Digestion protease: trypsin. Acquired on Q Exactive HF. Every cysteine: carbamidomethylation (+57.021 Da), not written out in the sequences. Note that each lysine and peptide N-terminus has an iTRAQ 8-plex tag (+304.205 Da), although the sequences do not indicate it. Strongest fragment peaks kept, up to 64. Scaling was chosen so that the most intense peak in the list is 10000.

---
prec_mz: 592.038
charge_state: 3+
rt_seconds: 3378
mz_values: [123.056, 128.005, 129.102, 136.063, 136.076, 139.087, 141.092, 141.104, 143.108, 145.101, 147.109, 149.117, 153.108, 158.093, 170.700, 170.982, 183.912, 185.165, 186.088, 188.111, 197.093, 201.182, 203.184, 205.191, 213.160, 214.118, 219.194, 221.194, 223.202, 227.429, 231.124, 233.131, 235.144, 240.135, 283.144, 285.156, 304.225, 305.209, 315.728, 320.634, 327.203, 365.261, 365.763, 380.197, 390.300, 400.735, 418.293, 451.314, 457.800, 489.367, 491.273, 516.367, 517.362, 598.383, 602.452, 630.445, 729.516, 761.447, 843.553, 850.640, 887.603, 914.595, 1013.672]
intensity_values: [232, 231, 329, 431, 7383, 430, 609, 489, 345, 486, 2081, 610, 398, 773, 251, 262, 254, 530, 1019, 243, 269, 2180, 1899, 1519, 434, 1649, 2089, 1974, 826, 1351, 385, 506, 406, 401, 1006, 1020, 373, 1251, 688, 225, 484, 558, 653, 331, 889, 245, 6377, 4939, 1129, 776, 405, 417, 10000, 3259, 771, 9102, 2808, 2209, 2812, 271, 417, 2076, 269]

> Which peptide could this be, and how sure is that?
LVLVNAVYFK, 99%

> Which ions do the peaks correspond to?
451.314 is y1; 598.383 is y2; 761.447 is y3; 418.293 is b1; 517.362 is b2; 630.445 is b3; 729.516 is b4; 843.553 is b5; 914.595 is b6; 1013.672 is b7; 390.300 is a1; 489.367 is a2; 602.452 is a3; 158.093 is internal-NA-CO; 185.165 is internal-VL-CO; 186.088 is internal-NA; 213.160 is internal-VL; 214.118 is internal-VN; 285.156 is internal-VNA; 327.203 is internal-LVN; 136.076 is imm. Y; 305.209 is tag ion